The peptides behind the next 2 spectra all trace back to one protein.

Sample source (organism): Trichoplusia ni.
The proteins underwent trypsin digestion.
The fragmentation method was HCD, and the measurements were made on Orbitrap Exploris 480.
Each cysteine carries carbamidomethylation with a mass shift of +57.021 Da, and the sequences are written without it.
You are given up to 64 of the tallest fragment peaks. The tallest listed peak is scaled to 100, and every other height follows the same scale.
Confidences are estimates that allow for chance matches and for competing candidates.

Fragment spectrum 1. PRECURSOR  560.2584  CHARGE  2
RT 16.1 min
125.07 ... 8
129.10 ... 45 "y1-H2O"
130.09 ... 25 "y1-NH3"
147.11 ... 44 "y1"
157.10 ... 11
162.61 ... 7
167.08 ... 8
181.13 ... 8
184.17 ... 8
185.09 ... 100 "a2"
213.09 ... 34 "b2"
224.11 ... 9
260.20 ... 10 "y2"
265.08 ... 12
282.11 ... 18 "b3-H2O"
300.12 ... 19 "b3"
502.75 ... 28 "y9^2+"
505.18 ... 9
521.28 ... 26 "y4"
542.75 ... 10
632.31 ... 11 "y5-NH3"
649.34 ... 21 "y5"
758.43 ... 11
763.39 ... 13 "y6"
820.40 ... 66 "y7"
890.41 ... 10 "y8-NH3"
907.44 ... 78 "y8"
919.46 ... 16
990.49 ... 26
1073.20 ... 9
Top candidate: DPSGNQCTIK
Conf.: very high, 99%

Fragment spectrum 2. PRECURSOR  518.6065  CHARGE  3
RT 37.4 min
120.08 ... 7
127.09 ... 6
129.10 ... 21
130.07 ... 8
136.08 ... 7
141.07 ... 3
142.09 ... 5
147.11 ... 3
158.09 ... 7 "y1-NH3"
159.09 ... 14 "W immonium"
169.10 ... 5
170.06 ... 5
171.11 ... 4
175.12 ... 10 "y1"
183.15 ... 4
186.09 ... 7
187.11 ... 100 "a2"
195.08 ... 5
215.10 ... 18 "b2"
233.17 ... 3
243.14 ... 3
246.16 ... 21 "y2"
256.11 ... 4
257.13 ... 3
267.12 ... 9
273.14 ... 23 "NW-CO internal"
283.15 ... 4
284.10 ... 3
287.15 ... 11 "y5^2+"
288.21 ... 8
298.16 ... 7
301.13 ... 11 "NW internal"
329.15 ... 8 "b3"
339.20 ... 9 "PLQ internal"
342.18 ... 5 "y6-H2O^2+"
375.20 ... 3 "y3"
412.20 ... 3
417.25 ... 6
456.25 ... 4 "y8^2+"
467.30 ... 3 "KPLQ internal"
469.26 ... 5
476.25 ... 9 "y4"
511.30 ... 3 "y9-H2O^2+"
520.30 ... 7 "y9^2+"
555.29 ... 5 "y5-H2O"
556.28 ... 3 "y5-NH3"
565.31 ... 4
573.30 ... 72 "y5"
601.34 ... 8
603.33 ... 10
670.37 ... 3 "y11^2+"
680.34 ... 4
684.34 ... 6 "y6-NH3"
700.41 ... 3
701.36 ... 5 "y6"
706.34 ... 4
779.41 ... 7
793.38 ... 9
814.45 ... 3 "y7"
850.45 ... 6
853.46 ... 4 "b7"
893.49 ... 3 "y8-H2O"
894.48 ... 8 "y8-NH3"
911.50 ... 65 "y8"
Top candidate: DVNWKPLQPTEAR
Conf.: very high, 99%

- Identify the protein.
  Trafficking protein particle complex subunit 8 (LOC113496471, A0A7E5VT83).

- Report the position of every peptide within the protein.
  DPSGNQCTIK (57-66), DVNWKPLQPTEAR (74-86).

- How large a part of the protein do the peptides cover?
  The peptides include 23 of the 1352 residues of the protein (2%).